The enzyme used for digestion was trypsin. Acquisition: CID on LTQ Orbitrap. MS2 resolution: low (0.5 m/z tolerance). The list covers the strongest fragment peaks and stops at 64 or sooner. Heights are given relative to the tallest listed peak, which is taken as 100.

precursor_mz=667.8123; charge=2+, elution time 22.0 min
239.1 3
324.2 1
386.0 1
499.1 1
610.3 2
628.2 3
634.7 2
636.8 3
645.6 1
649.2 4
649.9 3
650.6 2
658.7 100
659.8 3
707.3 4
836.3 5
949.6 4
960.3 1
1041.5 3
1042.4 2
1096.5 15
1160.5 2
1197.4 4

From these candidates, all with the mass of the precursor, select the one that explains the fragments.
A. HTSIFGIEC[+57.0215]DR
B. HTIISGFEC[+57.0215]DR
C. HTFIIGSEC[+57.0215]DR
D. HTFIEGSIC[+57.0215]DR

HTFIEGSIC[+57.0215]DR, labeled D.

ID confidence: high, 99%
Matched peaks:
| m/z | ion |
|---|---|
| 239.1 | b2+ |
| 386.0 | b3+ |
| 610.3 | b5-H2O+ |
| 628.2 | b5+ |
| 658.7 | p-H2O++ |
| 707.3 | y6+ |
| 836.3 | y7+ |
| 949.6 | y8+ |
| 1096.5 | y9+ |
| 1160.5 | b10+ |
| 1197.4 | y10+ |